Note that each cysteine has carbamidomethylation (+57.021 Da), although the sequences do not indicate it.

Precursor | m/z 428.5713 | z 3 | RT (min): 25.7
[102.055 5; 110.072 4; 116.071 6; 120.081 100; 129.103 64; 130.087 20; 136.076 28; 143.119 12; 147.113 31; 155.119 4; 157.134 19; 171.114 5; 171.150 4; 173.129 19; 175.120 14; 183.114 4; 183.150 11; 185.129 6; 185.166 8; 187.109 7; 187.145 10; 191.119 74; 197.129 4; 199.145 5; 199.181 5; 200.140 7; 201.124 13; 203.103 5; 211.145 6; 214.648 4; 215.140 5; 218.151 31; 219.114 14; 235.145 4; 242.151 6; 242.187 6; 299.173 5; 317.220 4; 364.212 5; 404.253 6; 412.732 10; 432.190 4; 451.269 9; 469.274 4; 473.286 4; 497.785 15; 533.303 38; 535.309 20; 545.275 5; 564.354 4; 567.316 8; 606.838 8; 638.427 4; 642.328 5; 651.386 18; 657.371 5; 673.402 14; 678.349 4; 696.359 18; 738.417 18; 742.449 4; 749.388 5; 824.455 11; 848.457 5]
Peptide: AFAGLKEYSVAK
ID confidence: 0.99
Other possibilities: nothing close
Theoretical neutral mass: 1282.6921 Da
Precursor mass error: -0.1 ppm
Share of listed intensity explained: 66%
Bond coverage: 11 of 11
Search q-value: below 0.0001
Observed mass: 1282.692 Da
Identified fragments:
[102.055 5 [imm. E]; 110.072 4 [?]; 116.071 6 [?]; 120.081 100 [imm. F]; 129.103 64 [y1-H2O]; 130.087 20 [y1-NH3]; 136.076 28 [imm. Y]; 143.119 12 [int GL-CO]; 147.113 31 [y1]; 155.119 4 [?]; 157.134 19 [?]; 171.114 5 [int GL]; 171.150 4 [?]; 173.129 19 [?]; 175.120 14 [?]; 183.114 4 [?]; 183.150 11 [?]; 185.129 6 [?]; 185.166 8 [?]; 187.109 7 [int SV]; 187.145 10 [?]; 191.119 74 [a2]; 197.129 4 [?]; 199.145 5 [?]; 199.181 5 [?]; 200.140 7 [y2-H2O]; 201.124 13 [y2-NH3]; 203.103 5 [?]; 211.145 6 [?]; 214.648 4 [?]; 215.140 5 [?]; 218.151 31 [y2]; 219.114 14 [b2]; 235.145 4 [?]; 242.151 6 [int AGL]; 242.187 6 [int LK]; 299.173 5 [?]; 317.220 4 [y3]; 364.212 5 [?]; 404.253 6 [y4]; 412.732 10 [y7++]; 432.190 4 [?]; 451.269 9 [?]; 469.274 4 [y8++]; 473.286 4 [?]; 497.785 15 [y9++]; 533.303 38 [y10++]; 535.309 20 [?]; 545.275 5 [?]; 564.354 4 [?]; 567.316 8 [y5]; 606.838 8 [y11++]; 638.427 4 [?]; 642.328 5 [?]; 651.386 18 [?]; 657.371 5 [?]; 673.402 14 [?]; 678.349 4 [y6-H2O]; 696.359 18 [y6]; 738.417 18 [?]; 742.449 4 [?]; 749.388 5 [?]; 824.455 11 [y7]; 848.457 5 [?]]

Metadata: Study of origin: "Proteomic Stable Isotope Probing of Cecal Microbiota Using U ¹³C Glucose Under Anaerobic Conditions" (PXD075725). Experimental condition: organism: mouse cecal microbiota; treatment: 100% U-13C glucose labelling; medium: deoxygenated M9 medium with 0.3 g/L sodium thioglycolate; setting: anaerobic incubation. The proteins had been digested by trypsin. The mass spectrometer used was Orbitrap Fusion Lumos, with HCD as the fragmentation method.